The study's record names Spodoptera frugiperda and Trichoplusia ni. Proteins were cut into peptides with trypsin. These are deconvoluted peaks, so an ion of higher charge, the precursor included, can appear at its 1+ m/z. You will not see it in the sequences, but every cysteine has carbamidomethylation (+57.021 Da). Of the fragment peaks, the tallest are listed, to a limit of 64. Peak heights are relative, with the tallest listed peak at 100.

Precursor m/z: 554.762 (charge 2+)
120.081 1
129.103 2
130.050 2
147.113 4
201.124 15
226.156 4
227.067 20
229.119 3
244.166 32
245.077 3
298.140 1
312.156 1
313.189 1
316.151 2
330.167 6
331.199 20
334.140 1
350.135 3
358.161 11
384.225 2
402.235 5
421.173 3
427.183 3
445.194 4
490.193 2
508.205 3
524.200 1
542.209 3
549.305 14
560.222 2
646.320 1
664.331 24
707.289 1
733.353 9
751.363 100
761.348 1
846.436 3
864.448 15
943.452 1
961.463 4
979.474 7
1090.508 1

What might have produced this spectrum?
{"(ac)-SDLSDFASPK": "99%"}

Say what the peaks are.
y1 +K 147.11
y2 +P 244.17
y3 +S 331.20
y4 +A 402.24
y5 +F 549.31
y6 +D 664.33
y7 +S 751.36
y8 +L 864.45
y9 +D 979.47
b1 +(ac)-S 130.05
b2 +D 245.08
b3 +L 358.16
b4 +S 445.19
b5 +D 560.22
b6 +F 707.29
y1-H2O 129.10
y2-H2O 226.16
y3-H2O 313.19
y4-H2O 384.23
y6-H2O 646.32
y7-H2O 733.35
y8-H2O 846.44
y9-H2O 961.46
b2-H2O 227.07
b4-H2O 427.18
b5-H2O 542.21
a3 330.17
LS internal 201.12
DL internal 229.12
DLS-H2O internal 298.14
DLS internal 316.15
DFA internal 334.14
SDF internal 350.14
SDFA internal 421.17
F immonium 120.08

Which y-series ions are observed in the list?
y1, y2, y3, y4, y5, y6, y7, y8 and y9.

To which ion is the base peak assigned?
The ion y7 accounts for m/z 751.363: the last 7 residues (SDFASPK), charge 1+.